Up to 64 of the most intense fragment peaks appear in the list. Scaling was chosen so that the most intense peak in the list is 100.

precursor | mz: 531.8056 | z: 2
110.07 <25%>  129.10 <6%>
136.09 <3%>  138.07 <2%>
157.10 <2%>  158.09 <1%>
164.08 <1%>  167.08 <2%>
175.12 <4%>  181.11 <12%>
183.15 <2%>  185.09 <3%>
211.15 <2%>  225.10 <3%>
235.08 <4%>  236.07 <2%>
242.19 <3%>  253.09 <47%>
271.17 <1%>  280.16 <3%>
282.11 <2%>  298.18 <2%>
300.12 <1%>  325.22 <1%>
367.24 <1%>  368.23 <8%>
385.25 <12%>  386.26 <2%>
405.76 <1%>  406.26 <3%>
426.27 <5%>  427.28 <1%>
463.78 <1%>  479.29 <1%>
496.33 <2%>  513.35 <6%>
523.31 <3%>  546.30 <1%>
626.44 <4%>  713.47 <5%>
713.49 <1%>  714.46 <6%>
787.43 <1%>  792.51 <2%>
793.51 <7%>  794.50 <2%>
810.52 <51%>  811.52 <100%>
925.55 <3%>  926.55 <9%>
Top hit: HDPSLKPLR, probability 99%
Modified residues: none | Error: -1.4 ppm | Intensity explained: 53% | Bond coverage: 7 of 8 | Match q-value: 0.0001 | Source protein: Carbonic anhydrase 2 (CA2, P00919) | Protein's organism: Oryctolagus cuniculus | Observed mass: 1061.597 Da
Matched peaks:
110.07 <25%>[imm H]  129.10 <6%>[unknown]
136.09 <3%>[unknown]  138.07 <2%>[unknown]
157.10 <2%>[unknown]  158.09 <1%>[y1-17]
164.08 <1%>[unknown]  167.08 <2%>[int. PS-18]
175.12 <4%>[y1]  181.11 <12%>[unknown]
183.15 <2%>[unknown]  185.09 <3%>[int. PS]
211.15 <2%>[unknown]  225.10 <3%>[a2]
235.08 <4%>[b2-18]  236.07 <2%>[unknown]
242.19 <3%>[int. LK]  253.09 <47%>[b2]
271.17 <1%>[y2-17]  280.16 <3%>[int. PSL-18]
282.11 <2%>[unknown]  298.18 <2%>[int. PSL]
300.12 <1%>[int. DPS]  325.22 <1%>[unknown]
367.24 <1%>[unknown]  368.23 <8%>[y3-17]
385.25 <12%>[y3]  386.26 <2%>[unknown]
405.76 <1%>[y7(2+)]  406.26 <3%>[unknown]
426.27 <5%>[int. PSLK]  427.28 <1%>[unknown]
463.78 <1%>[unknown]  479.29 <1%>[unknown]
496.33 <2%>[y4-17]  513.35 <6%>[y4]
523.31 <3%>[unknown]  546.30 <1%>[unknown]
626.44 <4%>[y5]  713.47 <5%>[y6]
713.49 <1%>[unknown]  714.46 <6%>[unknown]
787.43 <1%>[unknown]  792.51 <2%>[y7-18]
793.51 <7%>[unknown]  794.50 <2%>[unknown]
810.52 <51%>[y7]  811.52 <100%>[unknown]
925.55 <3%>[y8]  926.55 <9%>[unknown]

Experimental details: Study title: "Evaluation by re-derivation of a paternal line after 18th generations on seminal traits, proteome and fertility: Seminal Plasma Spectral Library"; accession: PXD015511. The sample material stems from Oryctolagus cuniculus. Sample conditions: strain: paternal line R; material: seminal plasma; extract: 1D SDS-PAGE gel slices, in-gel trypsin digest. The digest was prepared with trypsin. The experiment used TripleTOF 5600 as its mass spectrometer.